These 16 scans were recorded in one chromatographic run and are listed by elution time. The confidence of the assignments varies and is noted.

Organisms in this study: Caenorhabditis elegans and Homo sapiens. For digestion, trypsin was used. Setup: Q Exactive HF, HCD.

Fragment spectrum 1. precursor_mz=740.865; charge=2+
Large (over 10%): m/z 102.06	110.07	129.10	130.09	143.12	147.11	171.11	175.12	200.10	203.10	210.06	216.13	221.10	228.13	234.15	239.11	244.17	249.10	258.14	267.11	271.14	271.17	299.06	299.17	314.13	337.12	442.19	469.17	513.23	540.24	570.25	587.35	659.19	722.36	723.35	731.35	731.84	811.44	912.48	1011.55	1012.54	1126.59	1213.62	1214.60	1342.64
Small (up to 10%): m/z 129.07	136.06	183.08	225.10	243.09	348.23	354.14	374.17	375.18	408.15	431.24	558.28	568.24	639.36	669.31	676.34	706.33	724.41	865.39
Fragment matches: [(175.12, "y1"), (587.35, "y5"), (724.41, "y6"), (811.44, "y7"), (912.48, "y8"), (1011.55, "y9"), (1126.59, "y10"), (1213.62, "y11"), (1342.64, "y12"), (267.11, "b2"), (354.14, "b3"), (469.17, "b4"), (568.24, "b5"), (249.10, "b2-H2O"), (239.11, "a2"), (540.24, "a5"), (731.35, "p-H2O^2"), (731.84, "p-NH3^2"), (102.06, "imm E"), (110.07, "imm H")]
Top hit: HESDVTSHPTITR selected as M+1
Match probability: 99%
Backbone bonds with an ion: 9 of 12
From protein: LisH domain-containing protein (CELE_F46B6.5, H2L2B2)

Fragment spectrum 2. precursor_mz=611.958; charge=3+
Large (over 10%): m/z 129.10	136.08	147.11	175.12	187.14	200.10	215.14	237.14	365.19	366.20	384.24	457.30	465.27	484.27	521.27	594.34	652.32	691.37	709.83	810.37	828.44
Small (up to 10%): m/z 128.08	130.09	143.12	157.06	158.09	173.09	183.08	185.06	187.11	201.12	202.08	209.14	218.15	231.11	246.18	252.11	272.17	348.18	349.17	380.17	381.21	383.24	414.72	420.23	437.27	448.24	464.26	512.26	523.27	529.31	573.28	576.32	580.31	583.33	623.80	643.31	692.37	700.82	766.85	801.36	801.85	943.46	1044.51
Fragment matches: [(175.12, "y1"), (420.23, "y4"), (521.27, "y5"), (691.37, "y7"), (828.44, "y8"), (414.72, "y8^2"), (943.46, "y9"), (1044.51, "y10"), (573.28, "y11^2"), (623.80, "y12^2"), (652.32, "y13^2"), (709.83, "y14^2"), (766.85, "y15^2"), (810.37, "y16^2"), (215.14, "b2"), (158.09, "y1-NH3"), (643.31, "y13-H2O^2"), (700.82, "y14-H2O^2"), (801.36, "y16-H2O^2"), (801.85, "y16-NH3^2"), (187.14, "a2"), (201.12, "int LS"), (202.08, "int SN")]
Top hit: TLSNN[Deamidated]GTTTDHGITSASR
Match probability: 98%
Backbone bonds with an ion: 13 of 17
From protein: Remorin_C domain-containing protein (hpo-32, P91017)

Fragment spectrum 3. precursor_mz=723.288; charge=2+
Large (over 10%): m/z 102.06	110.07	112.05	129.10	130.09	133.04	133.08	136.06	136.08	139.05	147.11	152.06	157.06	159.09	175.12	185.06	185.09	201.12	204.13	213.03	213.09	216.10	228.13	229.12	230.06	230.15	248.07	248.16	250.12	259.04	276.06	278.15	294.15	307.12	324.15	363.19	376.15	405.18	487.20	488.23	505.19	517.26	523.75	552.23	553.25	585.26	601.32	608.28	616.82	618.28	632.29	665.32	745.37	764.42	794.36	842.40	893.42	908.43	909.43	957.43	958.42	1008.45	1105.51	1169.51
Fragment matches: [(147.11, "y1"), (294.15, "y2"), (552.23, "y4"), (665.32, "y5"), (794.36, "y6"), (957.43, "y7"), (1169.51, "y9"), (585.26, "y9^2"), (276.06, "b2"), (129.10, "y1-H2O"), (130.09, "y1-NH3"), (230.15, "y2-CH4SO"), (405.18, "y3-H2O"), (601.32, "y5-CH4SO"), (893.42, "y7-CH4SO"), (1008.45, "y8-CH4SO"), (553.25, "y9-CH4SO^2"), (133.04, "a1"), (248.07, "a2"), (376.15, "int PDY"), (505.19, "int PDYE"), (618.28, "int PDYEI"), (102.06, "imm E"), (136.08, "imm Y")]
Top hit: C[Carbamidomethyl]DPDYEIEEM[Oxidation]K selected as M+1
Match probability: 99%
Backbone bonds with an ion: 7 of 10

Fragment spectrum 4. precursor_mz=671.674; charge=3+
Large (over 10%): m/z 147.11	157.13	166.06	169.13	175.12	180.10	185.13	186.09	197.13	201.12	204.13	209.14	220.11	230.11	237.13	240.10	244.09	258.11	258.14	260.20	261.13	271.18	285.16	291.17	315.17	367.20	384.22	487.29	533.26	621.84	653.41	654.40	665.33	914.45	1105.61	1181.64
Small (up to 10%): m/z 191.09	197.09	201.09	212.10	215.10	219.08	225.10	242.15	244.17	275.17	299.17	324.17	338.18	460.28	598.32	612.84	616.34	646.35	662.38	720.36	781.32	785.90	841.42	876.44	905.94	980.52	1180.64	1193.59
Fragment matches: [(147.11, "y1"), (275.17, "y2"), (533.26, "y4"), (646.35, "y5"), (665.33, "y11^2"), (785.90, "y13^2"), (914.45, "y15^2"), (185.13, "b2"), (258.14, "y2-NH3"), (720.36, "y12-H2O^2"), (841.42, "y14-NH3^2"), (905.94, "y15-NH3^2"), (157.13, "a2"), (315.17, "int EGK")]
Top hit: AIEQIQHTMEGKIEEQK selected as M+1
Match probability: 60%

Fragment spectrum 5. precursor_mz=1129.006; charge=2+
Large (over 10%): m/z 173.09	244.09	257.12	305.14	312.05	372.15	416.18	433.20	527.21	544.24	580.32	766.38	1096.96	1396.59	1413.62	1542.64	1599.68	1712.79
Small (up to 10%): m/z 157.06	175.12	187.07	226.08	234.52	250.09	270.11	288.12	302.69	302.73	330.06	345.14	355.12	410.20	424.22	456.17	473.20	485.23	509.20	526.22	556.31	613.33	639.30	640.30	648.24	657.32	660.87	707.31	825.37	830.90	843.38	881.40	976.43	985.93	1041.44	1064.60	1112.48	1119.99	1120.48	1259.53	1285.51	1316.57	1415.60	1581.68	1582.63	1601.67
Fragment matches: [(424.22, "y3"), (580.32, "y4"), (766.38, "y6"), (881.40, "y7"), (1041.44, "y8"), (1112.48, "y9"), (1259.53, "y10"), (1316.57, "y11"), (1413.62, "y12"), (707.31, "y12^2"), (1542.64, "y13"), (1599.68, "y14"), (173.09, "b2"), (288.12, "b3"), (416.18, "b4"), (544.24, "b5"), (657.32, "b6"), (843.38, "b8"), (1396.59, "y12-NH3"), (1581.68, "y14-H2O"), (976.43, "y17-NH3^2"), (270.11, "b3-H2O"), (526.22, "b5-H2O"), (527.21, "b5-NH3"), (639.30, "b6-H2O"), (640.30, "b6-NH3"), (825.37, "b8-H2O"), (1119.99, "p-NH3^2"), (187.07, "int GE"), (244.09, "int DQ"), (257.12, "int QQ"), (345.14, "int TDQ"), (372.15, "int DQQ"), (473.20, "int TDQQ"), (485.23, "int DQQI")]
Top hit: ATDQQIGEPGFAC[Carbamidomethyl]DADRYNK selected as M+1
Match probability: 99%
Backbone bonds with an ion: 15 of 19
From protein: SCP domain-containing protein (CELE_Y43F8C.5, Q9XWP2)

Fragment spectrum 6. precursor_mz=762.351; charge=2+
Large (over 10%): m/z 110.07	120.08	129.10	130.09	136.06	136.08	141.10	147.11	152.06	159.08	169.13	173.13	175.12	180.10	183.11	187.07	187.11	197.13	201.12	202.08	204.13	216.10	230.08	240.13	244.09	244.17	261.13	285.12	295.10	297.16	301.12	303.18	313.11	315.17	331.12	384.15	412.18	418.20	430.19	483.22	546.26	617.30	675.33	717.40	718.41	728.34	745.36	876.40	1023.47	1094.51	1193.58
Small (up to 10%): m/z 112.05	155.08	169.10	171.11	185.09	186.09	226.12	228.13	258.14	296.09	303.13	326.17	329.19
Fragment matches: [(175.12, "y1"), (303.18, "y2"), (418.20, "y3"), (546.26, "y4"), (617.30, "y5"), (745.36, "y6"), (876.40, "y7"), (1023.47, "y8"), (1094.51, "y9"), (1193.58, "y10"), (230.08, "b2"), (331.12, "b3"), (430.19, "b4"), (728.34, "y6-NH3"), (313.11, "b3-H2O"), (412.18, "b4-H2O"), (483.22, "b5-H2O"), (202.08, "a2"), (303.13, "a3"), (171.11, "int VA"), (173.13, "int TV-CO"), (183.11, "int TV-H2O"), (201.12, "int TV"), (216.10, "int NT"), (244.09, "int QD"), (297.16, "int NTV-H2O"), (315.17, "int NTV"), (120.08, "imm F")]
Top hit: N[Deamidated]NTVAFMQAQDQR
Match probability: 60%
Next best: NN[Deamidated]TVAFMQAQDQR (35%)
The doubt is over which residue is modified.
From protein: Calponin-like protein OV9M (clik-1, Q23050)

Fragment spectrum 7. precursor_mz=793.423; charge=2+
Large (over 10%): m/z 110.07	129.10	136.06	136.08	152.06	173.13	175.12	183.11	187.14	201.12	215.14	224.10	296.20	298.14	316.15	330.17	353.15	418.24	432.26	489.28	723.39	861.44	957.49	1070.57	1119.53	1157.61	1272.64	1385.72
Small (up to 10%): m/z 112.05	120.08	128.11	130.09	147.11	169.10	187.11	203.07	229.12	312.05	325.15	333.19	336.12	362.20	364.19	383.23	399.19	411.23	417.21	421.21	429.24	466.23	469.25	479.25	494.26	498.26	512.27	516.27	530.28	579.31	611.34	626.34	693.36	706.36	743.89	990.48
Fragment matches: [(175.12, "y1"), (418.24, "y3"), (489.28, "y4"), (626.34, "y5"), (723.39, "y6"), (957.49, "y8"), (479.25, "y8^2"), (1070.57, "y9"), (1157.61, "y10"), (579.31, "y10^2"), (1272.64, "y11"), (1385.72, "y12"), (693.36, "y12^2"), (743.89, "y13^2"), (201.12, "b2"), (429.24, "b4"), (516.27, "b5"), (706.36, "b13^2"), (183.11, "b2-H2O"), (296.20, "b3-H2O"), (411.23, "b4-H2O"), (498.26, "b5-H2O"), (611.34, "b6-H2O"), (173.13, "a2"), (169.10, "int AP"), (187.14, "int TL-CO"), (203.07, "int DS"), (215.14, "int TL"), (229.12, "int LD"), (298.14, "int LDS-H2O"), (316.15, "int LDS"), (330.17, "int TLD"), (364.19, "int SLY"), (110.07, "imm H"), (136.08, "imm Y")]
Top hit: VTLDSLYAPHAGK[Carboxymethyl]R
Match probability: 75%

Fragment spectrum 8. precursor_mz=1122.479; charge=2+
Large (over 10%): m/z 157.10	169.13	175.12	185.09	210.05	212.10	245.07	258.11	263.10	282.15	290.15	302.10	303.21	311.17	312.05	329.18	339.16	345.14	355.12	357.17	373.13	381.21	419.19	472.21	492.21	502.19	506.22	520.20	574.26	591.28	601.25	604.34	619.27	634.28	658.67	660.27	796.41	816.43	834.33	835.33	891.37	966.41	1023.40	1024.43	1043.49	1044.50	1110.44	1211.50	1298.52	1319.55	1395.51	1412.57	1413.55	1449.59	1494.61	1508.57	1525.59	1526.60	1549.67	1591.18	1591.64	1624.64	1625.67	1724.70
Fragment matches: [(175.12, "y1"), (290.15, "y2"), (419.19, "y3"), (506.22, "y4"), (634.28, "y5"), (966.41, "y8"), (1023.40, "y9"), (1110.44, "y10"), (1211.50, "y11"), (1298.52, "y12"), (1412.57, "y13"), (1526.60, "y14"), (1625.67, "y15"), (263.10, "b2"), (520.20, "b5"), (619.27, "b6"), (834.33, "y6-H2O"), (835.33, "y6-NH3"), (891.37, "y7-H2O"), (1508.57, "y14-H2O"), (502.19, "b5-H2O"), (601.25, "b6-H2O"), (492.21, "a5"), (591.28, "a6"), (245.07, "int DE"), (258.11, "int EGA"), (302.10, "int DEG"), (345.14, "int QSE"), (357.17, "int EGAV"), (373.13, "int DEGA")]
Top hit: FDEGAVVNNSTSGGGW[Dioxidation]QSEDR
Match probability: 85%
Backbone bonds with an ion: 15 of 20

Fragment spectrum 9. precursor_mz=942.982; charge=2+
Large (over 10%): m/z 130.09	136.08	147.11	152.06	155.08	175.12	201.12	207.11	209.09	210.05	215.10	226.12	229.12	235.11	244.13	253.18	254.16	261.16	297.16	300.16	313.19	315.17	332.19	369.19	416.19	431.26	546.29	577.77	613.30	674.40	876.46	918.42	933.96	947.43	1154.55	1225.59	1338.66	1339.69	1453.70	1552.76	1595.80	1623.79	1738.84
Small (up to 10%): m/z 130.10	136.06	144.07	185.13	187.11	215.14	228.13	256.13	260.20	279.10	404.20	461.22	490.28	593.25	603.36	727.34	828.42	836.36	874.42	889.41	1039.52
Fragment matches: [(147.11, "y1"), (261.16, "y2"), (332.19, "y3"), (431.26, "y4"), (546.29, "y5"), (235.11, "b2"), (490.28, "b4"), (603.36, "b5"), (674.40, "b6"), (876.46, "b8"), (1039.52, "b9"), (1154.55, "b10"), (577.77, "b10^2"), (1225.59, "b11"), (613.30, "b11^2"), (1338.66, "b12"), (1453.70, "b13"), (727.34, "b13^2"), (1552.76, "b14"), (1623.79, "b15"), (130.09, "y1-NH3"), (244.13, "y2-NH3"), (315.17, "y3-NH3"), (828.42, "y8-NH3"), (207.11, "a2"), (1595.80, "a15"), (933.96, "p-NH3^2"), (185.13, "int LA"), (187.11, "int DV-CO"), (201.12, "int LD-CO"), (215.10, "int DV"), (229.12, "int LD"), (279.10, "int DY"), (300.16, "int DAL"), (136.08, "imm Y")]
Top hit: AYVRLASDYDALDVANK selected as M+1
Match probability: 99%
Backbone bonds with an ion: 13 of 16
From protein: Large ribosomal subunit protein uL23B (rpl-23A.2, Q20647)

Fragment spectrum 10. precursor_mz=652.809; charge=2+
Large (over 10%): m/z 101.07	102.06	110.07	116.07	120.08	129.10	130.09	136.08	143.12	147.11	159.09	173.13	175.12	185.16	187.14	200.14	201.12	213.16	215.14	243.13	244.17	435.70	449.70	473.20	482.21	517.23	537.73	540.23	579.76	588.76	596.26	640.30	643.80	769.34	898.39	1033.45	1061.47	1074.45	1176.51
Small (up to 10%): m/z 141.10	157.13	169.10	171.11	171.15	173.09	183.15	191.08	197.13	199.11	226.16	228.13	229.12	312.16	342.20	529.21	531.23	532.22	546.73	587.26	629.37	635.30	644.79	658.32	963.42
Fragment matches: [(147.11, "y1"), (244.17, "y2"), (963.42, "y7"), (482.21, "y7^2"), (546.73, "y8^2"), (596.26, "y9^2"), (213.16, "b2"), (342.20, "b3"), (769.34, "b6"), (898.39, "b7"), (1061.47, "b8"), (129.10, "y1-H2O"), (130.09, "y1-NH3"), (226.16, "y2-H2O"), (473.20, "y7-H2O^2"), (1074.45, "y8-H2O"), (537.73, "y8-H2O^2"), (587.26, "y9-H2O^2"), (185.16, "a2"), (1033.45, "a8"), (643.80, "p-H2O^2"), (201.12, "int VE-CO"), (215.14, "int EL-CO"), (229.12, "int VE"), (243.13, "int EL"), (102.06, "imm E"), (120.08, "imm F"), (136.08, "imm Y")]
Top hit: LVELFEEYPK and a calcium ion in place of two protons (+37.947 Da), position not fixed by the fragments
Match probability: 90%
From protein: Large ribosomal subunit protein uL10 (rplp-0, Q93572)

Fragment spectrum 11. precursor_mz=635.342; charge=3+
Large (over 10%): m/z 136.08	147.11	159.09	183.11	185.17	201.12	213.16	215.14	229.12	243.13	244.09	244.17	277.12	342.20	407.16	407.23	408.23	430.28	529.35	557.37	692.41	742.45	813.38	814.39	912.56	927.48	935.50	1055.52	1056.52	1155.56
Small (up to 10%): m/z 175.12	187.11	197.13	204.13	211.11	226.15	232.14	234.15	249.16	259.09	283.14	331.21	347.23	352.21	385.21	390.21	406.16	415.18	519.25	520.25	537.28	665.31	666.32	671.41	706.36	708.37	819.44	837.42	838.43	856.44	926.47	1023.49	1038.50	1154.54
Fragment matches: [(175.12, "y1"), (232.14, "y2"), (331.21, "y3"), (430.28, "y4"), (529.35, "y5"), (692.41, "y6"), (935.50, "y8"), (385.21, "b3"), (856.44, "b8"), (838.43, "b8-H2O"), (136.08, "imm Y")]
Top hit: PTK[Carboxymethyl]ALGETLNEYVVVGR
Match probability: 70%

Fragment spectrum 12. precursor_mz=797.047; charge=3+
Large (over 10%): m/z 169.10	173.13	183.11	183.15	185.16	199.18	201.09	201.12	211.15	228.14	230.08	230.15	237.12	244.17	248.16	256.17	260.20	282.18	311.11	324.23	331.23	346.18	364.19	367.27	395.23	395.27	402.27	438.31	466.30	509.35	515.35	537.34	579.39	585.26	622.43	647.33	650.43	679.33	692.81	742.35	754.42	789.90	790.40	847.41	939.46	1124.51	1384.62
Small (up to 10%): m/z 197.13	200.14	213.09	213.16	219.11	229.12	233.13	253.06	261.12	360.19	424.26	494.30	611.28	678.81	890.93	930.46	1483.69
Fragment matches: [(248.16, "y2"), (395.23, "y3"), (494.30, "y4"), (754.42, "y6"), (647.33, "y10^2"), (789.90, "y13^2"), (847.41, "y14^2"), (890.93, "y15^2"), (939.46, "y16^2"), (201.12, "b2"), (364.19, "b3"), (230.15, "y2-H2O"), (930.46, "y16-H2O^2"), (183.11, "b2-H2O"), (346.18, "b3-H2O"), (173.13, "a2"), (360.19, "int PYV"), (790.40, "y13^2 isotope")]
Top hit: VTYM[Oxidation]PSN[Deamidated]GIDGRYYPYVFTK selected as M+1
Match probability: 90%
Backbone bonds with an ion: 11 of 19
From protein: Sodium/potassium-transporting ATPase subunit beta-1 (nkb-1, Q93235)

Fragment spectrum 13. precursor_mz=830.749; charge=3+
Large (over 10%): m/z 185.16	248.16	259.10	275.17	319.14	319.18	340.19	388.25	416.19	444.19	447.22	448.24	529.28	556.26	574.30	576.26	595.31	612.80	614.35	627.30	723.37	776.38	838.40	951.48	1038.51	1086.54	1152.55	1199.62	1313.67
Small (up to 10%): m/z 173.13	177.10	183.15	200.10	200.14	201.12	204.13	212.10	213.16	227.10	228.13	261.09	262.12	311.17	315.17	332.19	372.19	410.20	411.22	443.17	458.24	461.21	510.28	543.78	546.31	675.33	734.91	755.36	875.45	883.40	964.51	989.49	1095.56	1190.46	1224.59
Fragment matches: [(248.16, "y2"), (448.24, "y4"), (595.31, "y5"), (723.37, "y7"), (838.40, "y8"), (951.48, "y9"), (1038.51, "y10"), (1152.55, "y11"), (213.16, "b2"), (964.51, "b8"), (1095.56, "b9"), (1224.59, "b10"), (612.80, "b10^2"), (185.16, "a2"), (315.17, "int INS")]
Top hit: VLEHKEDLMEINSLDGAFAETK selected as M+1
Match probability: 99%
Backbone bonds with an ion: 12 of 21
From protein: Mitochondrial proton/calcium exchanger protein (letm-1, Q9XVM0)

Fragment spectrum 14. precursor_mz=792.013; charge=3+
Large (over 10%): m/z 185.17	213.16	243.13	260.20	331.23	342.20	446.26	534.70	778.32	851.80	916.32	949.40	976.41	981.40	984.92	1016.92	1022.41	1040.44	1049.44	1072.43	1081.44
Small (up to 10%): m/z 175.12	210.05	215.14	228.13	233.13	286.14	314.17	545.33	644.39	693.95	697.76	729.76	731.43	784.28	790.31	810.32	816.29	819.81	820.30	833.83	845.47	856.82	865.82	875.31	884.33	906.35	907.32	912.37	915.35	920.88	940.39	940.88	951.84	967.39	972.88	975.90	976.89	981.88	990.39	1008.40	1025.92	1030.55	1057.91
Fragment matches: [(260.20, "y2"), (331.23, "y3"), (446.26, "y4"), (545.33, "y5"), (644.39, "y6"), (731.43, "y7"), (845.47, "y8"), (1030.55, "y10"), (981.40, "y18^2"), (1016.92, "y19^2"), (1081.44, "y20^2"), (213.16, "b2"), (342.20, "b3"), (949.40, "y18-CH4SO^2"), (972.88, "y18-NH3^2"), (984.92, "y19-CH4SO^2"), (1008.40, "y19-NH3^2"), (1049.44, "y20-CH4SO^2"), (1072.43, "y20-H2O^2"), (185.17, "a2"), (215.14, "int LE-CO"), (228.13, "int GGL"), (243.13, "int LE"), (286.14, "int VDA"), (314.17, "int LEA")]
Top hit: VLEAGGLDC[Carbamidomethyl]DM[Oxidation]ENANSVVDALK with a calcium ion in place of two protons (+37.947 Da); the site is not settled
Match probability: 90%
From protein: Large ribosomal subunit protein P2 (rplp-2.1, O01504)

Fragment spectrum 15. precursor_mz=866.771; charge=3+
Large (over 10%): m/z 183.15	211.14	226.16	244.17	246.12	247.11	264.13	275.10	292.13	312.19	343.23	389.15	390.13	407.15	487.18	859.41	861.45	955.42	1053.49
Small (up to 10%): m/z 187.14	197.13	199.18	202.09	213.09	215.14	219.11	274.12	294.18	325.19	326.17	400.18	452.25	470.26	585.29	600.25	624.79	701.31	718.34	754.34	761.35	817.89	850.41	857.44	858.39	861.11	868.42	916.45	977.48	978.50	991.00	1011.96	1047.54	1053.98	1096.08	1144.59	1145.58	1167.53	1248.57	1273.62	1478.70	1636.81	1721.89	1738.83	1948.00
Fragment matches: [(294.18, "y2"), (197.13, "y3^2"), (817.89, "y14^2"), (868.42, "y15^2"), (215.14, "b2"), (861.45, "b7"), (1636.81, "b14"), (859.41, "y15-H2O^2"), (187.14, "a2")]
Top hit: LTRLDDFTC[Carbamidomethyl]EKIGSGFFSEVFK selected as M+2
Match probability: 40%

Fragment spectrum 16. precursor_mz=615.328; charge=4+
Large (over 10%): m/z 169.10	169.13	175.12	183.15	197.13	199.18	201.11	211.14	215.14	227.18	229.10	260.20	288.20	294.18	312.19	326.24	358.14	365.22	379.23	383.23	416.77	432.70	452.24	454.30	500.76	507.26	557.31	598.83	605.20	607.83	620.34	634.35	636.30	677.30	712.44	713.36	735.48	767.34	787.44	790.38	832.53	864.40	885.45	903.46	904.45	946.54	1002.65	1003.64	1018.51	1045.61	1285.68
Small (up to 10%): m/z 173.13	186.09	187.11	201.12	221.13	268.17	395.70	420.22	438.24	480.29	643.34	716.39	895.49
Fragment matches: [(260.20, "y2"), (420.22, "y3"), (507.26, "y4"), (636.30, "y5"), (767.34, "y6"), (864.40, "y7"), (432.70, "y7^2"), (187.11, "b2"), (677.30, "b6"), (790.38, "b7"), (395.70, "b7^2"), (903.46, "b8"), (452.24, "b8^2"), (500.76, "b9^2"), (557.31, "b10^2"), (607.83, "b11^2"), (1285.68, "b12"), (643.34, "b12^2"), (169.10, "b2-H2O"), (885.45, "b8-H2O"), (598.83, "b11-H2O^2"), (634.35, "b12-H2O^2"), (169.13, "int PV-CO"), (183.15, "int IP-CO"), (197.13, "int PV"), (199.18, "int LI-CO"), (201.11, "int PM-CO"), (211.14, "int IP"), (215.14, "int IT"), (227.18, "int LI"), (229.10, "int PM"), (268.17, "int APV"), (294.18, "int PIT-H2O"), (312.19, "int PIT"), (358.14, "int PME"), (383.23, "int PITA"), (605.20, "int PMESC[Carbamidomethyl]")]
Top hit: SVSHHELIPITAPVIPMESC[Carbamidomethyl]IK
Match probability: 99%
Backbone bonds with an ion: 14 of 21
From protein: SPARC (ost-1, P34714)